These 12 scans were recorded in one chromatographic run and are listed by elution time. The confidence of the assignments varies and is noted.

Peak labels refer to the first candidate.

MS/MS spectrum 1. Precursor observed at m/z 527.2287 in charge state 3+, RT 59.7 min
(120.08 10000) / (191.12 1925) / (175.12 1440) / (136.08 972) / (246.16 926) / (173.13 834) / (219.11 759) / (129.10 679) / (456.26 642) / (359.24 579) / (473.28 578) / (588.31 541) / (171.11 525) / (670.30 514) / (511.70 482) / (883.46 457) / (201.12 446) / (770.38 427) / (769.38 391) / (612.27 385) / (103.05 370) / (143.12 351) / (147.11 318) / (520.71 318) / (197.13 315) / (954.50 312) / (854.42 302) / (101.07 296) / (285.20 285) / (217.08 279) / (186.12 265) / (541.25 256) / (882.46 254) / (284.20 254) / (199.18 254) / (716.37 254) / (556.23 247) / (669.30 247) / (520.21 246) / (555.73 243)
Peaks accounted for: 175.12: y1 +R; 246.16: y2 +A; 359.24: y3 +I; 473.28: y4 +N; 612.27: y5 +D(al); 219.11: b2 +FA; 456.26: y4-NH3; 191.12: a2; 217.08: int. SE; 101.07: Q immonium; 120.08: F immonium; 136.08: Y immonium
Top hit: FASEANGYQDNIAR and an aluminium ion in place of three protons (+23.958 Da), position not fixed by the fragments
Conf.: 40%

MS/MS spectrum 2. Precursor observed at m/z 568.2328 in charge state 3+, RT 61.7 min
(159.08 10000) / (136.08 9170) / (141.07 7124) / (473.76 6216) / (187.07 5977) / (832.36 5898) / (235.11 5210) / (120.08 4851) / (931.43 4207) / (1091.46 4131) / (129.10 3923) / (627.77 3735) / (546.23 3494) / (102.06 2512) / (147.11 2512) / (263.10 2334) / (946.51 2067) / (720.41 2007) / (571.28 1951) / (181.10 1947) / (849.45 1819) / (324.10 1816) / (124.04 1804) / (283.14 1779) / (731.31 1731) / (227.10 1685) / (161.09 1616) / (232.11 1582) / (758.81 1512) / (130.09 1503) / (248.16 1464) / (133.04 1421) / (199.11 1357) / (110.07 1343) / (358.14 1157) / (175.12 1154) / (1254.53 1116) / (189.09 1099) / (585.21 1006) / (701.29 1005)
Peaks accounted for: 147.11: y1 +K; 248.16: y2 +T; 571.28: y4 +H(cam)E; 731.31: y5 +C(cam); 832.36: y6 +T; 931.43: y7 +V; 1091.46: y8 +C(cam); 546.23: y8++; 1254.53: y9 +Y; 627.77: y9++; 701.29: y10++ +F; 758.81: y11++ +D; 187.07: b2 +GE; 129.10: y1-H2O; 130.09: y1-NH3; 159.08: a2; 235.11: int. DF-CO; 263.10: int. DF; 585.21: int. TC(cam)H(cam)E; 102.06: E immonium; 110.07: H immonium; 120.08: F immonium; 133.04: C(cam) immonium; 136.08: Y immonium
Top hit: GEDFYC(cam)VTC(cam)H(cam)ETK
Conf.: 55%
Competing matches: GEDFYC(cam)VTC(cam)HE(cam)TK (20%)
The doubt is over which residue is modified.

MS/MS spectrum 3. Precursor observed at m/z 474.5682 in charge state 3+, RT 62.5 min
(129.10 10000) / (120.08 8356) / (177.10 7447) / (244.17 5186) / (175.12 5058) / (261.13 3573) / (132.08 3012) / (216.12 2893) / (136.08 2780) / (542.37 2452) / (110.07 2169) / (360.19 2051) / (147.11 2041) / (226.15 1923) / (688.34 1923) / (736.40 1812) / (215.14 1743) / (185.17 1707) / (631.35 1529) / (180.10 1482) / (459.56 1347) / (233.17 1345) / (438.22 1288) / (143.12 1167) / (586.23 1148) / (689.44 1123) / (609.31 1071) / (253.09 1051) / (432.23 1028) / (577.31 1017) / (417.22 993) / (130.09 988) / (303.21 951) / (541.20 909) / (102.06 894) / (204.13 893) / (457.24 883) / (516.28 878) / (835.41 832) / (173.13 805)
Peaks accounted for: 147.11: y1 +K; 244.17: y2 +P; 542.37: y5 +GLK; 689.44: y6 +F; 609.31: y10++; 586.23: b4; 129.10: y1-H2O; 130.09: y1-NH3; 226.15: y2-H2O; 177.10: a1; 102.06: E immonium; 110.07: H immonium; 120.08: F immonium
Top hit: (cam)-FDHEM(ox)FGLKPK
Conf.: 55%
Competing matches: FDH(cam)EM(ox)FGLKPK (20%); FD(cam)HEM(ox)FGLKPK (5%); FDHE(cam)M(ox)FGLKPK (5%)
The doubt is over which residue is modified.

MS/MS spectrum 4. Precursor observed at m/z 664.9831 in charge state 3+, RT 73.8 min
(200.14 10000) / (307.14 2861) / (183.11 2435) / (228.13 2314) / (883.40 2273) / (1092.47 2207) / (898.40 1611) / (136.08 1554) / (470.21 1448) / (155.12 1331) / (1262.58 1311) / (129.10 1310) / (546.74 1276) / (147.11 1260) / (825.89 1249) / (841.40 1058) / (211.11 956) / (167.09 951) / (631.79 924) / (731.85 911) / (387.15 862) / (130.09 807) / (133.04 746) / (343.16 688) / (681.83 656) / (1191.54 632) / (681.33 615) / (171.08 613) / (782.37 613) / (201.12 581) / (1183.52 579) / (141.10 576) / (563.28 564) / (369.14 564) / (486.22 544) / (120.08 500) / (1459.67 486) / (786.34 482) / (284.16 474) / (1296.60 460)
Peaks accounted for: 147.11: y1 +K; 307.14: y2 +C(cam); 470.21: y3 +Y; 898.40: y7; 1092.47: y8 +H(cam); 546.74: y8++; 1191.54: y9 +V; 1262.58: y10 +A; 631.79: y10++; 681.33: y11++ +V; 731.85: y12++ +T; 782.37: y13++ +T; 825.89: y14++ +S; 883.40: y15++ +D; 228.13: b2 +NL; 343.16: b3 +D; 129.10: y1-H2O; 130.09: y1-NH3; 211.11: b2-NH3; 200.14: a2; 183.11: int. TV-H2O; 201.12: int. TV; 133.04: C(cam) immonium; 136.08: Y immonium; 681.83: y11++ iso1
Top hit: NLDSTTVAVH(cam)GEEIYC(cam)K
Conf.: 70%

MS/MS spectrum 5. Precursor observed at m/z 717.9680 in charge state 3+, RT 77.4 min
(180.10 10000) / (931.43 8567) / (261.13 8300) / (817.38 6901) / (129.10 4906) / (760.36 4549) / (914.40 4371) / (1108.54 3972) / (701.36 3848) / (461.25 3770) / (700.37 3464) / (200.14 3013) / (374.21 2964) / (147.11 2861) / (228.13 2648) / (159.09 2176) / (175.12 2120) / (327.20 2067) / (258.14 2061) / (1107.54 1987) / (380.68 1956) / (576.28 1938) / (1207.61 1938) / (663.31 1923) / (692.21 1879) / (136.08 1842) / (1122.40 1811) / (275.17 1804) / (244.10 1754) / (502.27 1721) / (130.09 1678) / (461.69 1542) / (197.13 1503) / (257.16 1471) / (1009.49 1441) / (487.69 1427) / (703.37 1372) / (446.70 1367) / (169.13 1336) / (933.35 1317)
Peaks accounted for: 147.11: y1 +K; 275.17: y2 +Q; 461.25: y3 +W; 576.28: y4 +D; 663.31: y5 +S; 760.36: y6 +P; 380.68: y6++; 817.38: y7 +G; 931.43: y8 +N; 261.13: b2 +LM(ox); 374.21: b3 +L; 502.27: b4 +Q; 1122.40: b9; 129.10: y1-H2O; 130.09: y1-NH3; 257.16: y2-H2O; 258.14: y2-NH3; 914.40: y8-NH3; 197.13: b2-CH4SO; 159.09: W immonium
Top hit: LM(ox)LQDHC(triox)C(cam)GVNGPSDWQK
Conf.: 85%
Calculated monoisotopic mass: 2150.8820 Da | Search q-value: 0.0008

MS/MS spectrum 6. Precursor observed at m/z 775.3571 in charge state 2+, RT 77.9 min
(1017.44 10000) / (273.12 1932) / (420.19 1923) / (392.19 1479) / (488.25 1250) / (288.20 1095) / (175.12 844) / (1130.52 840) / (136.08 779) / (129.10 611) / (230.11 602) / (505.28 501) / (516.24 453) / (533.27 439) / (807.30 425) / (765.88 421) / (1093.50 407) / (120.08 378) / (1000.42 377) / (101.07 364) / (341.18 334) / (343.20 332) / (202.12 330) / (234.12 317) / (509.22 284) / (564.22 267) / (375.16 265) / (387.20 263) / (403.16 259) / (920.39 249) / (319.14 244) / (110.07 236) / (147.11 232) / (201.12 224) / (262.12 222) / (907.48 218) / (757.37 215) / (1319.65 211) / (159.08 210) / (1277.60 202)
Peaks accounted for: 175.12: y1 +R; 564.22: y4 +D(cam)GC(cam); 807.30: y6 +NE; 920.39: y7 +I; 1017.44: y8 +P; 1130.52: y9 +I; 1277.60: y10 +F; 159.08: b2 +TG; 273.12: b3 +N; 420.19: b4 +F; 533.27: b5 +I; 1000.42: y8-NH3; 403.16: b4-NH3; 516.24: b5-NH3; 392.19: a4; 505.28: a5; 234.12: int. NF-CO; 262.12: int. NF; 319.14: int. GNF; 120.08: F immonium
Top hit: TGNFIPINED(cam)GC(cam)R
Conf.: 70%

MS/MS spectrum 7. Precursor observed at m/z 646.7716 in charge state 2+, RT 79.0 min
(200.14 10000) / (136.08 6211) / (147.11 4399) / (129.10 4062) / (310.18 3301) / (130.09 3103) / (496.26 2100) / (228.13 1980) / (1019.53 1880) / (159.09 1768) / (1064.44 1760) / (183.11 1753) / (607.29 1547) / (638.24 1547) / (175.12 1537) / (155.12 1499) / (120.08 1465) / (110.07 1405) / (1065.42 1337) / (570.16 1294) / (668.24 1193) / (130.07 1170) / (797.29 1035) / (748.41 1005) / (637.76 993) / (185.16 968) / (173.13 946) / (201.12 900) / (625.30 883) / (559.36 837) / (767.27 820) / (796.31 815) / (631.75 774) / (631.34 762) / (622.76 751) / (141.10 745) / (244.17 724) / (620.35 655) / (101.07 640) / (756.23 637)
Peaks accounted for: 147.11: y1 +K; 310.18: y2 +Y; 496.26: y3 +W; 625.30: y4 +E; 1065.42: y8; 228.13: b2 +NI; 668.24: b6; 797.29: b7 +E; 129.10: y1-H2O; 130.09: y1-NH3; 607.29: y4-H2O; 200.14: a2; 637.76: precursor-H2O++; 173.13: int. IS-CO; 183.11: int. IS-H2O; 201.12: int. IS; 136.08: Y immonium; 159.09: W immonium
Top hit: NISEAEEWYK, carrying an aluminium ion in place of three protons (+23.958 Da) at an undetermined site
Conf.: 90%

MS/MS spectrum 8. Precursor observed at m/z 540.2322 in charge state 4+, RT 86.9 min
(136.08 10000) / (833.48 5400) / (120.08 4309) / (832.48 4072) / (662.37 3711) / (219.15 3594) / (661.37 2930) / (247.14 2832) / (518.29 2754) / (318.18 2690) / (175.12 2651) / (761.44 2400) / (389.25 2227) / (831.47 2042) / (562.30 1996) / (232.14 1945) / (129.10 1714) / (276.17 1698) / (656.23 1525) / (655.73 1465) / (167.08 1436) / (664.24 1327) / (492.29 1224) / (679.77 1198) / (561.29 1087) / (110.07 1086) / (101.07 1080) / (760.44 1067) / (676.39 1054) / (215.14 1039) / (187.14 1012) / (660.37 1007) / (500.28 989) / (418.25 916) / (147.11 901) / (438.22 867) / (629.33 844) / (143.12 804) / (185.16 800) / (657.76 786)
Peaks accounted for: 175.12: y1 +R; 276.17: y2 +T; 389.25: y3 +L; 518.29: y4 +E; 679.77: y12++; 500.28: y4-H2O; 629.33: y5-NH3; 101.07: a1; 136.08: Y immonium
Top hit: QMLTYYSADTDQGQELTR and a calcium ion in place of two protons (+37.947 Da), position not fixed by the fragments
Conf.: 40%

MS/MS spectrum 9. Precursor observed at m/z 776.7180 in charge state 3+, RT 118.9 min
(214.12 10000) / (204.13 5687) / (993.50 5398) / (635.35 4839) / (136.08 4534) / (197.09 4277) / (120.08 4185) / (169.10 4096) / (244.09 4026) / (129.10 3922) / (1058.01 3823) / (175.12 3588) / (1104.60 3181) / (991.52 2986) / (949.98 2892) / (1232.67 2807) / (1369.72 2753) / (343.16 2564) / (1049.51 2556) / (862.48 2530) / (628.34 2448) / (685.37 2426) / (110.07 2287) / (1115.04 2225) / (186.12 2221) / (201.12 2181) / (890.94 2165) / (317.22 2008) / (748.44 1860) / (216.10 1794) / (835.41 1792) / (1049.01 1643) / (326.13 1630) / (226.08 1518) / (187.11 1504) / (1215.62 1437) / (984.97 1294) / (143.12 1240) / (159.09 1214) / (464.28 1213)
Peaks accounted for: none made
Top hit: unidentified

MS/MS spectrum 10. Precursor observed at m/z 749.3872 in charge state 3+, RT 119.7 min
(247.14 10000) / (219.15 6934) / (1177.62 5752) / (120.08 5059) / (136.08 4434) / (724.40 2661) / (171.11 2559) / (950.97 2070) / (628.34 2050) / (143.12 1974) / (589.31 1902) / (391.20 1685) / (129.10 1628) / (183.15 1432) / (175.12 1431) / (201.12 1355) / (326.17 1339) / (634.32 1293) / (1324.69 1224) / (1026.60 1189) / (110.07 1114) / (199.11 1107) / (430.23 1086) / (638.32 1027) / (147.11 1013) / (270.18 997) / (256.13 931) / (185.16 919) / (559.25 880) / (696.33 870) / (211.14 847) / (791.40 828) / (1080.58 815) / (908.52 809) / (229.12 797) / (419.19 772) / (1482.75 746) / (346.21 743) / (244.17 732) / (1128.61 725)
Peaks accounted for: 147.11: y1 +K; 430.23: y3 +PE(cam); 638.32: y5 +HA; 1080.58: y9; 1177.62: y10 +P; 589.31: y10++; 1324.69: y11 +F; 1482.75: y13 +SA; 950.97: y17++; 634.32: y17+++; 247.14: b2 +VF; 346.21: b3 +V; 129.10: y1-H2O; 219.15: a2; 171.11: int. PT-CO; 199.11: int. PT; 256.13: int. PTG; 419.19: int. PTGY; 110.07: H immonium; 120.08: F immonium; 136.08: Y immonium
Top hit: VFVPTGYSAFPSEILHAPE(cam)K
Conf.: 35%

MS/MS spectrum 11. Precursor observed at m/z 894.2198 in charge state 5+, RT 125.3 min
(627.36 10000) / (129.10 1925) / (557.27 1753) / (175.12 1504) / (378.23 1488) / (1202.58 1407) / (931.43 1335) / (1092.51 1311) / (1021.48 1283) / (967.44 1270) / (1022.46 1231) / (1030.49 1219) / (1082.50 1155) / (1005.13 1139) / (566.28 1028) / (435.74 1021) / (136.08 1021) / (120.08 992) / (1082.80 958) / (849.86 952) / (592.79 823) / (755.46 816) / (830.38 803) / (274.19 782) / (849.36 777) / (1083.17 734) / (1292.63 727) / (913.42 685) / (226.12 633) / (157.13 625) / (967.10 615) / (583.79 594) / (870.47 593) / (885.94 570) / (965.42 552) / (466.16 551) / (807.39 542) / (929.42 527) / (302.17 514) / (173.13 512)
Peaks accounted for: 175.12: y1 +R; 274.19: y2 +V; 627.36: y5 +PQQ; 755.46: y6 +K; 378.23: y6++; 870.47: y7 +D; 435.74: y7++; 1021.48: y8 +C(triox); 1092.51: y9 +A; 1292.63: y11 +SI; 830.38: b7; 931.43: b8 +T; 1030.49: b9 +V; 566.28: b10++ +T; 1202.58: b11 +A; 967.10: b26+++; 913.42: b8-H2O; 557.27: b10-H2O++; 592.79: b11-H2O++; 885.94: b17-H2O++; 157.13: a2; 226.12: int. PQ; 302.17: int. TVT; 466.16: int. AC(triox)DK; 120.08: F immonium; 136.08: Y immonium; 967.44: b26+++ iso1
Top hit: ALC(cam)DRDVTVTAIGIGDMFHETHESENLYSIAC(triox)DKPQQVR
Conf.: 40%

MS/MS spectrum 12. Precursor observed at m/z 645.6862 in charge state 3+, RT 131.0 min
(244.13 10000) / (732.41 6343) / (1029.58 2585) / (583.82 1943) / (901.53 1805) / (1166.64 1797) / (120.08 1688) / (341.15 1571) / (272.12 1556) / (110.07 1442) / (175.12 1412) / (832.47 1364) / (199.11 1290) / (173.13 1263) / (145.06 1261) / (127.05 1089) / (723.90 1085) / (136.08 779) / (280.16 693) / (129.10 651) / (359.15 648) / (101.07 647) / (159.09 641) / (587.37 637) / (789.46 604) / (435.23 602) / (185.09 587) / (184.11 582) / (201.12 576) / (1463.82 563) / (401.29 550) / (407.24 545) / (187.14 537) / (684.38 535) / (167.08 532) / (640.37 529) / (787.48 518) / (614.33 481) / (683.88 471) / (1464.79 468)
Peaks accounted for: 175.12: y1 +R; 401.29: y3 +LL; 587.37: y4 +W; 787.48: y6 +SL; 901.53: y7 +N; 1029.58: y8 +Q; 1166.64: y9 +H; 583.82: y9++; 640.37: y10++ +L; 683.88: y11++ +S; 1463.82: y12 +P; 732.41: y12++; 832.47: y14++ +SL; 272.12: b2 +D(cam)V; 359.15: b3 +S; 723.90: y12-NH3++; 341.15: b3-H2O; 145.06: a1; 244.13: a2; 167.08: int. PS-H2O; 173.13: int. SL-CO; 185.09: int. PS; 201.12: int. SL; 435.23: int. PSLH; 101.07: Q immonium; 110.07: H immonium; 159.09: W immonium; 684.38: y11++ iso1
Top hit: D(cam)VSLPSLHQNSLWLLR
Conf.: 40%
Competing matches: (cam)-DVSLPSLHQNSLWLLR (35%)
The doubt is over which residue is modified.

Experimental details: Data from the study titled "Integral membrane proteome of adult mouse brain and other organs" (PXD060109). In terms of species, the sample is from Mus musculus. Experimental condition: genotype: wild type; material: bladder; extract: integral membrane fraction (carbonate-extracted); time: adult. Protease for the digest: trypsin.